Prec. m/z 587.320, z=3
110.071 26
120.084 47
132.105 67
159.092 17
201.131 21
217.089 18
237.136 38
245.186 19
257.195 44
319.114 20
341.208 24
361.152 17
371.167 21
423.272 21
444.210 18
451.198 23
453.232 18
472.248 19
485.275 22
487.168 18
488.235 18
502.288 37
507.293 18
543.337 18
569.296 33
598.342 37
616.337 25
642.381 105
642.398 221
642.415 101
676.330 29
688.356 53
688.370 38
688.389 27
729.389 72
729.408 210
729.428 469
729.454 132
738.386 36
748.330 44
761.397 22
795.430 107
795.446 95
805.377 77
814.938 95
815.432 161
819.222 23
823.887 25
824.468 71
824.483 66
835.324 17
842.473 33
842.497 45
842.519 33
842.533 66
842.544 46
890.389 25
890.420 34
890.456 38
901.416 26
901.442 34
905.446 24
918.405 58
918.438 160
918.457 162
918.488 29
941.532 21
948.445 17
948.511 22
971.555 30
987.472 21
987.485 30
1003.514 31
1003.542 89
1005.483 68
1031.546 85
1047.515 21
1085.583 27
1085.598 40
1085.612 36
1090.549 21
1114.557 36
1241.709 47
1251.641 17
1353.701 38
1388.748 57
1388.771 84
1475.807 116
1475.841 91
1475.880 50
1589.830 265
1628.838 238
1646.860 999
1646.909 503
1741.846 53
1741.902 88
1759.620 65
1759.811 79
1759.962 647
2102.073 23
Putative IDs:
- IGNSFRNEISPRSGLI (99%)
Theoretical neutral mass: 1758.9377 Da | Bond coverage: 12 of 15 | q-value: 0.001 | From protein: Glycine--tRNA ligase (GARS1, P41250) | Location: 326-341 | Species: Homo sapiens | Precursor neutral mass: 1758.938 Da
Labelled peaks:
* 245.19 = y2
* 444.21 = NEIS internal
* 642.40 = y6
* 729.39 = y13-H2O^2
* 729.43 = y7
* 795.43 = y14^2
* 814.94 = b15^2
* 815.43 = y15-NH3^2
* 824.48 = y8-H2O
* 842.52 = y8
* 890.46 = a8
* 901.42 = b8-NH3
* 918.44 = b8
* 971.56 = y9
* 1003.54 = a9
* 1031.55 = b9
* 1085.60 = y10
* 1241.71 = y11
* 1353.70 = b12-H2O
* 1388.77 = y12
* 1475.81 = y13
* 1589.83 = y14
* 1628.84 = b15
* 1646.86 = y15
* 1759.96 = precursor

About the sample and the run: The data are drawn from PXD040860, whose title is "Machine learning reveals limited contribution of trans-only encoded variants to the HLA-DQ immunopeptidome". Material from Homo sapiens was analysed. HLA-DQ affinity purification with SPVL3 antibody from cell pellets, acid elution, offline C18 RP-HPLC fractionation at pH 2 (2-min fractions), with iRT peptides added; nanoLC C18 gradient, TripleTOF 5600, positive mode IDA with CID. No protease was added before measurement. MS used: TripleTOF 5600.